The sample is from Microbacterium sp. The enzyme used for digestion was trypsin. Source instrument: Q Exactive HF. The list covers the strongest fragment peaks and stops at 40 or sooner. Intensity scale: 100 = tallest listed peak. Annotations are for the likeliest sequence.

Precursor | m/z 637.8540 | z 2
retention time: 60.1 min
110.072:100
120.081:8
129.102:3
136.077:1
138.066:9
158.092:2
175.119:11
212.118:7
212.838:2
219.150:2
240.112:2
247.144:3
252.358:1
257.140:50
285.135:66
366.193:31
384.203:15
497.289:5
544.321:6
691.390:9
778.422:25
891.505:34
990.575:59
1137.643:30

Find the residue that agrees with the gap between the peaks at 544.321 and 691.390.
A residue mass of 147.068, that of phenylalanine (F), matches the observed gap of 147.069.

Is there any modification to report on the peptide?
No reportable modification.

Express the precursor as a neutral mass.
1273.693 Da, where the mass equals 2 times (m/z − 1.00728).

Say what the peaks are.
110.072 = immonium H | 120.081 = immonium F | 158.092 = y1-NH3 | 175.119 = y1 | 219.150 = internal-FV-CO | 247.144 = internal-FV | 257.140 = a2 | 285.135 = b2 | 384.203 = b3 | 497.289 = b4 | 544.321 = y6 | 691.390 = y7 | 778.422 = y8 | 891.505 = y9 | 990.575 = y10 | 1137.643 = y11

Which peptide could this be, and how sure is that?
HFVISFGGGVVR
Confidence: firm
Next best: none found